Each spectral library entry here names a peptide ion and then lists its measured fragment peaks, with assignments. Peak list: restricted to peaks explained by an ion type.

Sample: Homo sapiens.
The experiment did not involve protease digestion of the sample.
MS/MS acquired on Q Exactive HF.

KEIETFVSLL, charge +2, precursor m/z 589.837
120.081 21 immonium F
132.102 16 y1
173.129 11 internal-SL-28
201.124 14 internal-SL
240.135 2 b2-18
243.135 8 internal-EI
245.187 18 y2
332.219 2 y3
371.230 2 b3
500.273 4 b4
583.310 3 b5-18
601.321 11 b5
720.397 2 a6
730.380 4 b6-18
748.390 39 b6
819.463 3 a7
829.447 4 b7-18
847.459 36 b7
906.497 3 a8
916.481 100 b8-18
934.491 70 b8
1029.564 11 b9-18
1047.576 26 b9
Est. probability: 99%

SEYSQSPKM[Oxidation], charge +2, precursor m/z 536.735
136.076 30 immonium Y
166.054 4 y1
189.088 36 a2
217.083 42 b2
223.109 3 internal-YS-28
226.156 16 internal-PK
251.103 5 internal-YS
313.188 3 internal-SPK
327.204 2 y3-64
380.147 10 b3
391.202 32 y3
449.168 2 b4-18
466.195 3 internal-YSQS
467.179 3 b4
478.235 28 y4
588.283 4 y5-18
589.267 9 y5-17
606.294 13 y5
629.328 11 y6-64
675.316 3 y6-18
676.300 2 y6-17
693.326 56 y6
792.391 21 y7-64
838.379 12 y7-18
839.365 3 y7-17
856.390 100 y7
Est. probability: 99%

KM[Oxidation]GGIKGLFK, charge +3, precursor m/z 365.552
120.081 32 immonium F
129.103 100 y1-18
130.087 20 y1-17
143.118 11 internal-GI-28
147.113 26 y1
171.113 4 internal-GI
205.065 6 internal-M[Oxidation]G
212.140 4 b2-64
259.112 4 b2-17
262.086 7 internal-M[Oxidation]GG
276.171 6 y2-18
288.182 7 y5-17^2
294.182 37 y2
326.183 6 b4-64
373.155 12 b4-17
375.171 4 internal-M[Oxidation]GGI
390.182 8 b4
407.267 5 y3
439.268 12 b5-64
446.278 6 y4-18
464.288 62 y4
475.271 13 a5
486.239 7 b5-17
503.266 11 b5
567.363 3 b6-64
592.384 24 y5
688.384 3 b7
773.469 8 a8
801.466 4 b8
819.512 21 y8
902.548 28 y9-64
966.547 8 y9
1094.641 6 parent
Est. probability: 99%

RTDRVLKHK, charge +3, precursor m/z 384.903
110.072 25 immonium H
129.103 52 y1-18
130.087 20 y1-17
147.113 18 y1
266.162 10 y2-18
284.172 9 y2
373.184 14 b3
512.259 6 b4-17
529.285 13 b4
611.328 6 b5-17
724.413 8 b6-17
741.440 15 b6
851.524 2 b7-18
852.508 20 b7-17
869.534 92 b7
978.598 92 a8
988.582 100 b8-18
1006.593 31 b8
1152.698 93 parent
Est. probability: 99%